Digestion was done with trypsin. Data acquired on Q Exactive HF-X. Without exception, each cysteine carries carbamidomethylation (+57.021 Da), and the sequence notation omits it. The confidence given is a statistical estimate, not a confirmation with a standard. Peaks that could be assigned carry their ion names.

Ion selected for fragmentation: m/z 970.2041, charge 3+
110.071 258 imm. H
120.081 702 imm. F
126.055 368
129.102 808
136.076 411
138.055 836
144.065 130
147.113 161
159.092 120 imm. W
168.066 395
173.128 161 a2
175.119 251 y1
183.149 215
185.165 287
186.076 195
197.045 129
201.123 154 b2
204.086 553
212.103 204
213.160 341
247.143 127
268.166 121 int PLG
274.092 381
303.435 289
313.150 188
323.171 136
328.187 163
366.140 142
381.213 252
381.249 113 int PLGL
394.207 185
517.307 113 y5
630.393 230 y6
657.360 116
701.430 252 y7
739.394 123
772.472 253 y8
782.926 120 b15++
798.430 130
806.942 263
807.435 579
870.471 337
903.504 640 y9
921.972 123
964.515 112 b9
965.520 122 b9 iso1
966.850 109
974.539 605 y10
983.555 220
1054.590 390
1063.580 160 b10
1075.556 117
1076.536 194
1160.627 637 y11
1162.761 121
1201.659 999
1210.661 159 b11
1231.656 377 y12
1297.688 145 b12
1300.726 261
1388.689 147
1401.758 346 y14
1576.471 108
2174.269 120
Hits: {"ISLKHDGNVVFSPLGLAWAMAALTLGAR": "99%"}
Chemical formula: C133H214N36O35S; Monoisotopic mass: 2907.5793 Da; Bond coverage: 16 of 27; Measured neutral mass: 2907.590 Da
Likely also present: VLDPNTVFALVNYISFK, charge 2, m/z 970.53; its peaks: y1 147.113, b2 213.160, b3 328.187, y3 381.213, y5 657.360, b7 739.394, y7 870.471, y8 983.555, y9 1054.590, y10 1201.659, y11 1300.726